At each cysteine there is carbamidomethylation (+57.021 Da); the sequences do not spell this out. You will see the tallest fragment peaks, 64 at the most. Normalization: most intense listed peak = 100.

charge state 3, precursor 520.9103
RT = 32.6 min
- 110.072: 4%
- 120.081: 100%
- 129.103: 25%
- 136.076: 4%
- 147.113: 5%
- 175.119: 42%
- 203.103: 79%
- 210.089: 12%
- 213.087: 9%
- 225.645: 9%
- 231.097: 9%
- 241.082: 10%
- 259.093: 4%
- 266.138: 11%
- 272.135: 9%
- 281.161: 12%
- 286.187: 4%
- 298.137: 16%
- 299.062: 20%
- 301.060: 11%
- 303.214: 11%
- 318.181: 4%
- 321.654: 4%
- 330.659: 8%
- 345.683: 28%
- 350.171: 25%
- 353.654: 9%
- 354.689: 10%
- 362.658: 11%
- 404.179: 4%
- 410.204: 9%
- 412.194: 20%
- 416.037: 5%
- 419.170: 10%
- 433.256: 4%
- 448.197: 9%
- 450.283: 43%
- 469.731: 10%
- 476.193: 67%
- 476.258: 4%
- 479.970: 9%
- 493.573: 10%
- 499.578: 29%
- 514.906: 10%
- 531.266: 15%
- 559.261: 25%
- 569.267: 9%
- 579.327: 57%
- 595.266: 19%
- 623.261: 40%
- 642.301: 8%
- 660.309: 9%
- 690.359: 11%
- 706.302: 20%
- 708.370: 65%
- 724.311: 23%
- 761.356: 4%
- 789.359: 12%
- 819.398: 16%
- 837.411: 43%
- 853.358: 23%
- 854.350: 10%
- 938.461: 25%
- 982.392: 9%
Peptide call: RDM[+15.9949]GFTEEEFKR (99%)
Chemical formula: C66H101N19O23S; Monoisotopic mass: 1559.7038 Da; Mass error: +3.3 ppm; Source protein: Adenosine deaminase (ADA, P00813); Protein positions: 313-324; Species: Homo sapiens; Residues whose order the peaks leave open: R1-D2
Explained peaks:
mz,ion
120.081,immonium F
175.119,y1
203.103,int TE-CO
210.089,b3(2+)
213.087,int TE-H2O
225.645,y3(2+)
231.097,int TE
241.082,int EE-H2O
259.093,int EE
272.135,b2
281.161,y4-H2O(2+)
286.187,y2-NH3
303.214,y2
345.683,y5-H2O(2+)
353.654,b6-H2O(2+)
354.689,y5(2+)
362.658,b6(2+)
410.204,y6-H2O(2+)
412.194,b4-CH4SO
419.170,b3
433.256,y3-NH3
448.197,a4
450.283,y3
469.731,y7(2+)
476.193,b4
499.578,parent-CH4SO(3+)
514.906,parent-H2O(3+)
559.261,b5-CH4SO
579.327,y4
595.266,a5
623.261,b5
660.309,b6-CH4SO
690.359,y5-H2O
706.302,b6-H2O
708.370,y5
724.311,b6
789.359,b7-CH4SO
819.398,y6-H2O
837.411,y6
853.358,b7
938.461,y7
982.392,b8

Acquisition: Material from Homo sapiens was analysed. Proteolysis was carried out with trypsin. Precursor fragmentation: HCD.